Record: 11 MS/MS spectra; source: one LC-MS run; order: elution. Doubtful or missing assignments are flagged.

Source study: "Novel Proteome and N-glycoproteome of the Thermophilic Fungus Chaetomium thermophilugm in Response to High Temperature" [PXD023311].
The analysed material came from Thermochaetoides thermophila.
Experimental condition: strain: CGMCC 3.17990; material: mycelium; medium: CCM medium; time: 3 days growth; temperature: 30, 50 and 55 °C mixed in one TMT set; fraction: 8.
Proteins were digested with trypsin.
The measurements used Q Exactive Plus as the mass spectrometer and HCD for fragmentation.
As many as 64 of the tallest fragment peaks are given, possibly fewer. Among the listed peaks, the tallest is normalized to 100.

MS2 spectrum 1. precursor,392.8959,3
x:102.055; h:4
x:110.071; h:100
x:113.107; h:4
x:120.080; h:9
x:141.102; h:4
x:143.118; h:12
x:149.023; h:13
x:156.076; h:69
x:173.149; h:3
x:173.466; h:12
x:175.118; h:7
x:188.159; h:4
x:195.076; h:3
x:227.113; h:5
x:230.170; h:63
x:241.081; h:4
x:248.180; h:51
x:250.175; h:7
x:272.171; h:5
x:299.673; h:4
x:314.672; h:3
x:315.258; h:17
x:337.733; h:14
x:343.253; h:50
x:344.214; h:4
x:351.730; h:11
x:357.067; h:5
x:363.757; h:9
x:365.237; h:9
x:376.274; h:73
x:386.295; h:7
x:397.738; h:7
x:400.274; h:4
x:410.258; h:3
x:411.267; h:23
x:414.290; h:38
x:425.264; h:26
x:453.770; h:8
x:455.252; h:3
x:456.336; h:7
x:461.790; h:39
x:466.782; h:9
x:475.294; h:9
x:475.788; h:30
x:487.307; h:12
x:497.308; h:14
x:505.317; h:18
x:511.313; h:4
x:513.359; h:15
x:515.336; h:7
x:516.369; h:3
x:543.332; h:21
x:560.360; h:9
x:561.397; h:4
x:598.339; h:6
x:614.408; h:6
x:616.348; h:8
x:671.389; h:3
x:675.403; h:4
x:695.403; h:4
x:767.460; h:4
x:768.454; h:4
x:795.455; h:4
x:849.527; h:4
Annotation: nothing assigned
ID: not identified

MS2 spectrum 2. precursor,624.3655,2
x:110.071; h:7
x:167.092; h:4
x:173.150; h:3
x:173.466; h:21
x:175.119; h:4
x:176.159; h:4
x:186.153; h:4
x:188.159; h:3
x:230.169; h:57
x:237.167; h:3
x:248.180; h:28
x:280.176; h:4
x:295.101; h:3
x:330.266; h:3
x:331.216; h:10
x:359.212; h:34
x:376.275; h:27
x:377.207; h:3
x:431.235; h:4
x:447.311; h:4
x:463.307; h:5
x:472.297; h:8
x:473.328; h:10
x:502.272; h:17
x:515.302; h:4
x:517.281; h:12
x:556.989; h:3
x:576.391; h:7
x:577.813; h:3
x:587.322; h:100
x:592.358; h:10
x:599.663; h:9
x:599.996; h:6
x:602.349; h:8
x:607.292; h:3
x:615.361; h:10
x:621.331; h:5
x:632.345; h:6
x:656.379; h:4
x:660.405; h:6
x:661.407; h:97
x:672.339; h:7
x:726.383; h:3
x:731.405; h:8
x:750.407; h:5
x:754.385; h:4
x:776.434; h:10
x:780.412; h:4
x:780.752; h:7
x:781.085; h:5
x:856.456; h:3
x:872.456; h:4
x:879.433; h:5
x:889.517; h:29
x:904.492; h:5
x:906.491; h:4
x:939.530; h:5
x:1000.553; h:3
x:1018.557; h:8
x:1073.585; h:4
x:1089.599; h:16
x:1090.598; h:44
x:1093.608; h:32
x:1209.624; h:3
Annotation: 230.169: cleaved tag | 331.216: a1 | 359.212: b1 | 376.275: y1 | 472.297: b2 | 587.322: b3 | 615.361: parent-H2O^2 | 661.407: y4 | 776.434: y5 | 872.456: b6 | 889.517: y6
ID: (+229.16)-EIDPSTK(+229.16)
Chance of being right: 0.30

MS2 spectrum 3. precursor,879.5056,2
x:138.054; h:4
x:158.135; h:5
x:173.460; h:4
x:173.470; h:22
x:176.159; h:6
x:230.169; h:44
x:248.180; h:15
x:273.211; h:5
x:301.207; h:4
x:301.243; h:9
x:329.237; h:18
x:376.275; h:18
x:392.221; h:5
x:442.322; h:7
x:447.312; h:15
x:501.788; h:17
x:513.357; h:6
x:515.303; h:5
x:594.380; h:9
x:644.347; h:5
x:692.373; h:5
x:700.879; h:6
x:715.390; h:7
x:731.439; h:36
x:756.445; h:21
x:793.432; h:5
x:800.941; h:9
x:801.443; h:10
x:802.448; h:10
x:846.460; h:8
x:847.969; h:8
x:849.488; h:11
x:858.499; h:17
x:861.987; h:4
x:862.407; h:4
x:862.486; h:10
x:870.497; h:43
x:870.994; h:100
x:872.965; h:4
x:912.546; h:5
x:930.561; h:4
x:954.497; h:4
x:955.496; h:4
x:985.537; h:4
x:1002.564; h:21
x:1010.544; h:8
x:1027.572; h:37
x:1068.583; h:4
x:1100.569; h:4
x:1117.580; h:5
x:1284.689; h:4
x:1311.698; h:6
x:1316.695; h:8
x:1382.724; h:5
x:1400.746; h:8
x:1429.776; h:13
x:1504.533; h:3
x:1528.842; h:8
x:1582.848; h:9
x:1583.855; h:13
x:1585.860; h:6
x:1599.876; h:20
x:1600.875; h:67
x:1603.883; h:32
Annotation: 230.169: cleaved tag | 301.243: a1 | 329.237: b1 | 376.275: y1 | 442.322: b2 | 447.312: y2 | 501.788: y6^2 | 513.357: b3 | 594.380: y3 | 715.390: y10^2 | 731.439: y4 | 756.445: b5 | 846.460: y5 | 870.497: parent-H2O^2 | 870.994: parent-NH3^2 | 912.546: b6 | 985.537: y6-NH3 | 1002.564: y6 | 1010.544: b7-NH3 | 1027.572: b7 | 1100.569: y7-NH3 | 1311.698: b9 | 1316.695: y9 | 1382.724: b10 | 1429.776: y10
ID: (+229.16)-VLAQDRDHFAK(+229.16)
Chance of being right: 0.99
Theoretical neutral mass: 1756.9990 Da; Mass error: -1.3 ppm; Intensity explained: 56%; Bonds covered: 9 of 10

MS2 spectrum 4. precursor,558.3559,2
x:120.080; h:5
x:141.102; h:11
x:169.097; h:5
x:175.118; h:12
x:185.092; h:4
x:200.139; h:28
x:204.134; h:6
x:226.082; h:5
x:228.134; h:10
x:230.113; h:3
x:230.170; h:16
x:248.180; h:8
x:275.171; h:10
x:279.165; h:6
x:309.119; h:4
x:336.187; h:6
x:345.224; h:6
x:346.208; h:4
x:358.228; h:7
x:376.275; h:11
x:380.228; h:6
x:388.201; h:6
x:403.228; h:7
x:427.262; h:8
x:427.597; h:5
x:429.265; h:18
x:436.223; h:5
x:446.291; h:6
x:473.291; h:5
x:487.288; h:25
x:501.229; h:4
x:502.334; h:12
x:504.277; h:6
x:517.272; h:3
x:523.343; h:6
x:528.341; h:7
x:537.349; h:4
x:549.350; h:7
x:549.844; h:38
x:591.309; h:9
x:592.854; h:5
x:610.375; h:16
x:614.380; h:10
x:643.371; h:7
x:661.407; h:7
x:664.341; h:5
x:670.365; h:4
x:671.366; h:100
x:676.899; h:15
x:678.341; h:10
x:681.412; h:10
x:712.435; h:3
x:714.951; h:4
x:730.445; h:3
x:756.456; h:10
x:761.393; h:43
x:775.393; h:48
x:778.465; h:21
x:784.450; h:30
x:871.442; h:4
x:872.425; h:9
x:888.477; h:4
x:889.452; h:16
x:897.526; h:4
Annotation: 175.118: y1 | 230.170: cleaved tag | 502.334: y4 | 549.350: parent-H2O^2 | 549.844: parent-NH3^2 | 614.380: b3 | 712.435: y6-H2O | 730.445: y6
ID: (+229.16)-RIDIITR
Chance of being right: 0.85
Theoretical neutral mass: 1114.7025 Da; Mass error: -4.7 ppm; Intensity explained: 14%; Bonds covered: 3 of 6

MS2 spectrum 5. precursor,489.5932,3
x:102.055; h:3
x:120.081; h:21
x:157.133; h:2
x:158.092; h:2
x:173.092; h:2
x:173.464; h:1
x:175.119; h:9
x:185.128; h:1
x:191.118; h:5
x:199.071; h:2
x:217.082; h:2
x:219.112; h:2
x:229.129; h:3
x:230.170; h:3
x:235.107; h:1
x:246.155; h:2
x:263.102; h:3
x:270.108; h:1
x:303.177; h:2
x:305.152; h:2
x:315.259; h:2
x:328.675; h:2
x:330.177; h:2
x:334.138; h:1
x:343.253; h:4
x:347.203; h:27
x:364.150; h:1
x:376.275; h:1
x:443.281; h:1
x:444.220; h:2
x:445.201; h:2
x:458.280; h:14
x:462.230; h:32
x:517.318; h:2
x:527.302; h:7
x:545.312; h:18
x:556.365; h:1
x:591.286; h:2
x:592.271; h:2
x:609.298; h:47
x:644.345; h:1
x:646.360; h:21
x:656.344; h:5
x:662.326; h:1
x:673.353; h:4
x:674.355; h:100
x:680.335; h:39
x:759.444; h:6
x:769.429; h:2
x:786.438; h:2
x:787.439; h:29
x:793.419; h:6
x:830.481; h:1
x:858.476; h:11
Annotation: 102.055: E immonium | 120.081: F immonium | 157.133: int(LA-CO) | 158.092: y1-NH3 | 173.092: int(TA) | 175.119: y1 | 185.128: int(LA) | 191.118: int(AF-CO) | 199.071: int(SE-H2O) | 217.082: int(SE) | 219.112: int(AF) | 229.129: y2-NH3 | 230.170: cleaved tag | 235.107: int(FD-CO) | 246.155: y2 | 263.102: int(FD) | 305.152: y5^2 | 315.259: a1 | 330.177: y3-NH3 | 334.138: int(AFD) | 343.253: b1 | 347.203: y3 | 364.150: int(FDT) | 444.220: y4-H2O | 445.201: y4-NH3 | 458.280: b2 | 462.230: y4 | 517.318: a3 | 527.302: b3-H2O | 545.312: b3 | 591.286: y5-H2O | 592.271: y5-NH3 | 609.298: y5 | 646.360: a4 | 656.344: b4-H2O | 662.326: y6-H2O | 674.355: b4 | 680.335: y6 | 759.444: a5 | 769.429: b5-H2O | 787.439: b5 | 793.419: y7 | 830.481: a6 | 858.476: b6
ID: (+229.16)-IDSELAFDTAR
Chance of being right: 0.99
Theoretical neutral mass: 1465.7616 Da; Mass error: -2.6 ppm; Intensity explained: 96%; Bonds covered: 10 of 10

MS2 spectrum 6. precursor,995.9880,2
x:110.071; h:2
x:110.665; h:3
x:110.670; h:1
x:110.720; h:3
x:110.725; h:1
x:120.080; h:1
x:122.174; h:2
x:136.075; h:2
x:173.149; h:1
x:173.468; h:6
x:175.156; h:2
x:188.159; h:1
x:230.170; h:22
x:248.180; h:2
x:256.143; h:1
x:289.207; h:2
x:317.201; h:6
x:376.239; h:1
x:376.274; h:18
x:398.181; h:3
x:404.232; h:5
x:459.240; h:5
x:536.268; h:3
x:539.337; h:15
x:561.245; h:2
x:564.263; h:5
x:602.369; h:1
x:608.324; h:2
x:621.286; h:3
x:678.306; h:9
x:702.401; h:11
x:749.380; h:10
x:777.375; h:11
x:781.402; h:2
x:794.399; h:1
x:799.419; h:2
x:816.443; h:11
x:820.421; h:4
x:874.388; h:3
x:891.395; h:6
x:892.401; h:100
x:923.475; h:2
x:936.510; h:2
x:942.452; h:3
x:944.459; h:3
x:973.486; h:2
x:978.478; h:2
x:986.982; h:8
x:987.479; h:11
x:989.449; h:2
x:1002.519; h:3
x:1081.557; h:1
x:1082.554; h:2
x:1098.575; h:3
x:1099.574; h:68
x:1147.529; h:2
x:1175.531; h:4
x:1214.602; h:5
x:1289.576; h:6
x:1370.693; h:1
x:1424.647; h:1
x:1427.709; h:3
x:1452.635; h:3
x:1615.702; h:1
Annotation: 136.075: Y immonium | 230.170: cleaved tag | 289.207: a1 | 317.201: b1 | 376.239: a2 | 376.274: y1 | 398.181: int(PWN) | 404.232: b2 | 536.268: a3 | 539.337: y2 | 561.245: int(PWNY) | 564.263: b3 | 621.286: b4 | 678.306: b5 | 702.401: y3 | 749.380: a6 | 777.375: b6 | 799.419: y4-NH3 | 816.443: y4 | 874.388: b7-H2O | 892.401: b7 | 986.982: parent-H2O^2 | 987.479: parent-NH3^2 | 989.449: b8 | 1002.519: y5 | 1082.554: y6-NH3 | 1099.574: y6 | 1147.529: a9 | 1175.531: b9 | 1214.602: y7 | 1289.576: b10 | 1370.693: y9 | 1424.647: a11 | 1427.709: y10 | 1452.635: b11 | 1615.702: b12
ID: (+229.16)-SSC(+57.02)GGVDPWNYYK(+229.16)
Chance of being right: 0.99
Theoretical neutral mass: 1989.9660 Da; Mass error: -2.3 ppm; Intensity explained: 85%; Bonds covered: 12 of 12

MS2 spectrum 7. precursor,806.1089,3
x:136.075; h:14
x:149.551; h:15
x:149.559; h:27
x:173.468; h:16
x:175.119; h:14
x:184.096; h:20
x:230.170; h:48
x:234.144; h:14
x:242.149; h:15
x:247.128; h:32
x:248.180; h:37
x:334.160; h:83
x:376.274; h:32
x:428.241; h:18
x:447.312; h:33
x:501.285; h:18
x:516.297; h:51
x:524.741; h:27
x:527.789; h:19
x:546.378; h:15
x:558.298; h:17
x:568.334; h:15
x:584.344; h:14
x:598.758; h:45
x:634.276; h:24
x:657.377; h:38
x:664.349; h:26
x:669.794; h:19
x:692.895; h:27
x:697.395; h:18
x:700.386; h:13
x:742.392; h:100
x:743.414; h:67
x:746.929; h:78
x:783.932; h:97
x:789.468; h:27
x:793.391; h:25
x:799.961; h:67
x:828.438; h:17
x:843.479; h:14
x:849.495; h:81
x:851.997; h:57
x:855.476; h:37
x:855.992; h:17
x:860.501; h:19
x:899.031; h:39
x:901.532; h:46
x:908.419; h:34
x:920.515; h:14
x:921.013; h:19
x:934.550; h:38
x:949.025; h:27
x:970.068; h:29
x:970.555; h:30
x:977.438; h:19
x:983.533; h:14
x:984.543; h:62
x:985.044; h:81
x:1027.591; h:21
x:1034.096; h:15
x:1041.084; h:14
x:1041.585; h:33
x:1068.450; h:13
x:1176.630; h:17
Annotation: nothing assigned
ID: no peptide assigned

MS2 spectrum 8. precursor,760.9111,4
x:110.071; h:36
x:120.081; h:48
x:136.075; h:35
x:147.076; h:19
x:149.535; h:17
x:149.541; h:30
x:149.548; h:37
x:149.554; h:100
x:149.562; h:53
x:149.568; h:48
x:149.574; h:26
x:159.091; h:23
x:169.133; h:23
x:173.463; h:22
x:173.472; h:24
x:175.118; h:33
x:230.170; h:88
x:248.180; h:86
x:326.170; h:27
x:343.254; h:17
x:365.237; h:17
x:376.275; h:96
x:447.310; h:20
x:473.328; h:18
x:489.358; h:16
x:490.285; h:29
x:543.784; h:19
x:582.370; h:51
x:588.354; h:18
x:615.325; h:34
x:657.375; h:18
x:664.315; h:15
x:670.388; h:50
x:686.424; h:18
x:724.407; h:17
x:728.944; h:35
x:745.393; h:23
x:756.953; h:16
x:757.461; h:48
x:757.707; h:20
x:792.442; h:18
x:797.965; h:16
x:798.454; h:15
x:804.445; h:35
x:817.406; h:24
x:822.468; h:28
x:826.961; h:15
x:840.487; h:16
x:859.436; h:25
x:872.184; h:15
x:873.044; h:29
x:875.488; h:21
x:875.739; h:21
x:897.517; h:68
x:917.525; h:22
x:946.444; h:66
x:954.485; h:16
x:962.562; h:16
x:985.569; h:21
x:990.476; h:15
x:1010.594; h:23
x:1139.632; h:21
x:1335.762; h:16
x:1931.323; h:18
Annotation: nothing assigned
ID: no confident match

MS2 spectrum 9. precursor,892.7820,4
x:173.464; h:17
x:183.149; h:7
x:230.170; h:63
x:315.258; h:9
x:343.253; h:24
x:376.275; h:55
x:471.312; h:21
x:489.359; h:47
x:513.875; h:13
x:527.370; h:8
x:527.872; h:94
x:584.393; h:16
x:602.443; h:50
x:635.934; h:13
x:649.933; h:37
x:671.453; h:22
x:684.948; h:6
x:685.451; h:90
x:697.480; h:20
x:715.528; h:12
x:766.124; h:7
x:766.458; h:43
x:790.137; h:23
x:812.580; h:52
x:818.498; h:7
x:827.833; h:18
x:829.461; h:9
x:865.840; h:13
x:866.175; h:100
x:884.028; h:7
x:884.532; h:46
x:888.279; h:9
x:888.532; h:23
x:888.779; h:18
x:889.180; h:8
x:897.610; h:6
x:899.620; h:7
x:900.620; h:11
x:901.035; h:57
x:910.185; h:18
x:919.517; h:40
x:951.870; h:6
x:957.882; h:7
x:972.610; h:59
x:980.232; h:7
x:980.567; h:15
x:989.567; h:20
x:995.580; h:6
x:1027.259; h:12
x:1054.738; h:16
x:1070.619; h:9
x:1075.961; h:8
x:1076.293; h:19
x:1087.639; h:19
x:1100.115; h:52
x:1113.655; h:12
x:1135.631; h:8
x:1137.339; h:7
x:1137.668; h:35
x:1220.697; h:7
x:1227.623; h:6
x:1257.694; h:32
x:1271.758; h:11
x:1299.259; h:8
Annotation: 230.170: cleaved tag | 315.258: a1 | 343.253: b1 | 376.275: y1 | 471.312: b2 | 489.359: y2 | 527.872: b5^2 | 584.393: b3 | 602.443: y3 | 649.933: b7^2 | 685.451: b8^2 | 697.480: b4 | 715.528: y4 | 766.458: b14^3 | 790.137: b15^3 | 812.580: y5 | 818.498: b10-NH3^2 | 827.833: b16^3 | 866.175: b17^3 | 884.532: b11^2 | 888.279: parent-H2O^4 | 888.532: parent-NH3^4 | 888.779: parent-NH3^4+i | 901.035: y12^2 | 919.517: b18^3 | 951.870: b19^3 | 957.882: y19^3 | 972.610: y6 | 989.567: b20^3 | 995.580: y20^3 | 1027.259: b21^3 | 1054.738: b5 | 1070.619: y7-NH3 | 1075.961: y22^3 | 1076.293: y22^3+i | 1087.639: y7 | 1100.115: y15^2 | 1135.631: y16^2 | 1257.694: y18^2 | 1271.758: y9
ID: (+229.16)-LQILK(+229.16)PFAPWDGK(+229.16)DAIDC(+57.02)PILIK(+229.16)
Chance of being right: 0.99
Theoretical neutral mass: 3567.1074 Da; Mass error: -2.4 ppm; Intensity explained: 82%; Bonds covered: 17 of 22

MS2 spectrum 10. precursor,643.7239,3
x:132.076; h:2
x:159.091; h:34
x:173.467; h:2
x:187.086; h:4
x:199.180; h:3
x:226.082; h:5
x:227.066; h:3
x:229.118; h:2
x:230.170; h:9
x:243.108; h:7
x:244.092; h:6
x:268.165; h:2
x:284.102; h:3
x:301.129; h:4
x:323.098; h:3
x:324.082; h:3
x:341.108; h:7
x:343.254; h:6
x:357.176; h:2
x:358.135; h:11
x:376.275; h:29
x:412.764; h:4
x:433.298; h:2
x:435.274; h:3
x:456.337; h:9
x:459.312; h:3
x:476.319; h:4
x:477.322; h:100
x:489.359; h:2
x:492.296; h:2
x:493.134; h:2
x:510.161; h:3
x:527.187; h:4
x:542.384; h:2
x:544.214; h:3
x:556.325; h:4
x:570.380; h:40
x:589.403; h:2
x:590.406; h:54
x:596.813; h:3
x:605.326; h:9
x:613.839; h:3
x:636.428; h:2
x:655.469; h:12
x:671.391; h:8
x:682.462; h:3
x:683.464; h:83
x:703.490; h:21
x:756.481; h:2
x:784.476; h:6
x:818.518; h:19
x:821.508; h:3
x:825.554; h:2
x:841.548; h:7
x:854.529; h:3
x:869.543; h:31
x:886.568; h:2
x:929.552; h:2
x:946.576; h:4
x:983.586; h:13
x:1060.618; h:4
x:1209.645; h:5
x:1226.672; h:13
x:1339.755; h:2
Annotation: 159.091: W immonium | 229.118: int(DL) | 230.170: cleaved tag | 243.108: int(NQ) | 244.092: int(QD) | 301.129: int(WN) | 343.254: b1 | 357.176: int(QDL) | 358.135: int(NQD) | 376.275: y1 | 456.337: b2 | 459.312: y2-H2O | 477.322: y2 | 542.384: a3 | 544.214: int(WNQD) | 570.380: b3 | 590.406: y3 | 655.469: a4 | 671.391: y9-H2O^2 | 683.464: b4 | 703.490: y4 | 818.518: y5 | 841.548: a5 | 869.543: b5 | 929.552: y6-NH3 | 946.576: y6 | 983.586: b6 | 1060.618: y7 | 1209.645: b8-NH3 | 1226.672: b8 | 1339.755: b9
ID: (+229.16)-LLNLWNQDLITK(+229.16)
Chance of being right: 0.99
Theoretical neutral mass: 1928.1501 Da; Mass error: -0.1 ppm; Intensity explained: 84%; Bonds covered: 11 of 11

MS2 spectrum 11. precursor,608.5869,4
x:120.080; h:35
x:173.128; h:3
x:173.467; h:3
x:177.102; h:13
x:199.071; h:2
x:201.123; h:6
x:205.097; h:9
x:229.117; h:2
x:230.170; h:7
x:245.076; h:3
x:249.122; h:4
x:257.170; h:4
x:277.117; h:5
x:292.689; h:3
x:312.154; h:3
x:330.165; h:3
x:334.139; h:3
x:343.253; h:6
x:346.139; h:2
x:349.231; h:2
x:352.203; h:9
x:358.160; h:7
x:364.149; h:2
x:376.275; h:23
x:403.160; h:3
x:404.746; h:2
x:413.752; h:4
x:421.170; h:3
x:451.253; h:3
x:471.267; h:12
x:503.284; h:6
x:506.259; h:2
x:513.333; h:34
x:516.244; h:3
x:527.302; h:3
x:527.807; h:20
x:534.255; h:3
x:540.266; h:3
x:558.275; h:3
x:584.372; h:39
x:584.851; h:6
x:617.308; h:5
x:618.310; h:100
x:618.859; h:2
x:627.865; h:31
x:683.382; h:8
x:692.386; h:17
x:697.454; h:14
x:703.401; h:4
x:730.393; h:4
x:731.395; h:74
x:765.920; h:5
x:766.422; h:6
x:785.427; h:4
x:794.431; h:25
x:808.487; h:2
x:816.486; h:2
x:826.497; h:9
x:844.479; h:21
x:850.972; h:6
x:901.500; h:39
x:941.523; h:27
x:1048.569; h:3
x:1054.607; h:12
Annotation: 120.080: F immonium | 173.128: int(SL-CO) | 177.102: int(GF-CO) | 201.123: int(SL) | 205.097: int(GF) | 229.117: int(DI) | 230.170: cleaved tag | 245.076: int(DE) | 249.122: int(FE-CO) | 257.170: y2^2 | 277.117: int(FE) | 292.689: y3^2 | 312.154: int(ESL-H2O) | 330.165: int(ESL) | 334.139: int(GFE) | 343.253: b1 | 346.139: int(FES-H2O) | 349.231: y4^2 | 352.203: y7^3 | 358.160: int(IDE) | 364.149: int(FES) | 376.275: y1 | 404.746: y5-H2O^2 | 413.752: y5^2 | 421.170: int(GFES) | 471.267: y6^2 | 503.284: b2 | 513.333: y2 | 527.807: y7^2 | 584.372: y3 | 618.310: b3 | 618.859: y9-H2O^2 | 627.865: y9^2 | 683.382: y10-H2O^2 | 692.386: y10^2 | 697.454: y4 | 703.401: a4 | 731.395: b4 | 765.920: y11^2 | 766.422: y11^2+i | 785.427: y12-H2O^2 | 794.431: y12^2 | 808.487: y5-H2O | 816.486: a5 | 826.497: y5 | 844.479: b5 | 850.972: y13^2 | 901.500: b6 | 941.523: y6 | 1048.569: b7 | 1054.607: y7
ID: (+229.16)-IC(+57.02)DILGFESLIDEIAHK(+229.16)
Chance of being right: 0.99
Theoretical neutral mass: 2430.3234 Da; Mass error: -2.0 ppm; Intensity explained: 94%; Bonds covered: 15 of 16